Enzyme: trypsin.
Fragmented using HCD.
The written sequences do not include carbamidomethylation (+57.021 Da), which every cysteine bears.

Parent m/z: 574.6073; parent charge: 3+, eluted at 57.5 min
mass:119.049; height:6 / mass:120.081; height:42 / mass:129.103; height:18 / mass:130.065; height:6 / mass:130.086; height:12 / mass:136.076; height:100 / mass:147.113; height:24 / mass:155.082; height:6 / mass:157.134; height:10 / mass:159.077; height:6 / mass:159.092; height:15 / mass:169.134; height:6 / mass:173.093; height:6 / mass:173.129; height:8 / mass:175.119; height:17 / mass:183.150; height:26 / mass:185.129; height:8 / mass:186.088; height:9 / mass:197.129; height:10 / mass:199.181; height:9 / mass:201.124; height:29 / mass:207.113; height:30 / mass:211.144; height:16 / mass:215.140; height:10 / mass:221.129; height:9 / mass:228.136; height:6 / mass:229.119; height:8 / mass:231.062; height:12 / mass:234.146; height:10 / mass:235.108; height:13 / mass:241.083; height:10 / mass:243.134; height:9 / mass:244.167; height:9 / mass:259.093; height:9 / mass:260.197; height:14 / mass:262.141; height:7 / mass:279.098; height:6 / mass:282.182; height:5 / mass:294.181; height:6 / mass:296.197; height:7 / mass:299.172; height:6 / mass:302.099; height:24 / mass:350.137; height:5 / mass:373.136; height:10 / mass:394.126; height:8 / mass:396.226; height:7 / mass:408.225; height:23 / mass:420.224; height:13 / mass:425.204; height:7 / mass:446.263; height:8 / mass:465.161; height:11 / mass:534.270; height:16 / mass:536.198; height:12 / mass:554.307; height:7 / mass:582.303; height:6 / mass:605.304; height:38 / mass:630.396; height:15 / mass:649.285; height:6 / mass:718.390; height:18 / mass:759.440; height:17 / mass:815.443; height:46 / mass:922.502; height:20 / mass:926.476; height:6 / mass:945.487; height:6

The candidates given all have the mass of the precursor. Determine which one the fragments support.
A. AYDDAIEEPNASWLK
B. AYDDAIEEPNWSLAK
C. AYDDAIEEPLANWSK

The peptide is AYDDAIEEPLANWSK (C). Matching b and y ions: 10 for A, 9 for B and 13 for C.

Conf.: high, 99%
What each peak is: y1+ (147.113), y2+ (234.146), y3+ (420.224), y4+ (534.270), y5+ (605.304), y6+ (718.390), y7+ (815.443), y7++ (408.225), b2+ (235.108), b3+ (350.137), b4+ (465.161), b5+ (536.198), b6+ (649.285), y1-H2O+ (129.103), y1-NH3+ (130.086), y8-H2O+ (926.476), a2+ (207.113), internal-AI-CO (157.134), internal-PL-CO (183.150), internal-AI (185.129), internal-AN (186.088), internal-PL (211.144), internal-IE-CO (215.140), internal-DD (231.062), internal-EE-H2O (241.083), internal-IE (243.134), internal-EE (259.093), internal-YD (279.098), internal-PLA (282.182), internal-LAN (299.172), internal-DDA (302.099), internal-YDD (394.126), internal-PLAN (396.226), internal-PLANW (582.303), Y immonium (136.076), W immonium (159.092)